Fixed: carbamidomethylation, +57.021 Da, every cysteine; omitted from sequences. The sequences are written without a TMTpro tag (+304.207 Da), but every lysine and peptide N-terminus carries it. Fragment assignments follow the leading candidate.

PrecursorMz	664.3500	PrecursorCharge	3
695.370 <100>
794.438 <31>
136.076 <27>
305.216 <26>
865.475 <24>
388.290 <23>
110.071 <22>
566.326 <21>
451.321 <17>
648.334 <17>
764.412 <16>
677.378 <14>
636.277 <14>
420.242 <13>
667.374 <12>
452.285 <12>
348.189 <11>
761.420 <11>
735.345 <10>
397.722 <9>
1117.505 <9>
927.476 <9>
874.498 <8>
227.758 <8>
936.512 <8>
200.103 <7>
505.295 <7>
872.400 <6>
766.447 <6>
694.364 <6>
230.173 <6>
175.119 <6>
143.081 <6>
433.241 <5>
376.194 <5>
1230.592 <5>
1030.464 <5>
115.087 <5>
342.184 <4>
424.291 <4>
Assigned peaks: 695.370: b3, 794.438: b4, 136.076: Imm-Y, 305.216: cleaved tag, 865.475: b5, 566.326: b2, 451.321: y1, 764.412: y4, 677.378: y3, 667.374: a3, 452.285: b1, 927.476: y5, 936.512: b6, 200.103: internal-AQ, 766.447: a4, 143.081: internal-AA, 115.087: internal-AA-CO, 424.291: a1
Candidate: FNEVAAQYSED(-h2o)K
Confidence: uncertain
Not ruled out: FNEVAAQYSE(-h2o)DK, outside chance; FNEVAAQYS(-h2o)EDK, outside chance

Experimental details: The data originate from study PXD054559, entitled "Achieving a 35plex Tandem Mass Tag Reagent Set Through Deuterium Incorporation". The sample was sourced from Homo sapiens. The sample: material: cells. Digested with trypsin. Precursors were fragmented using HCD.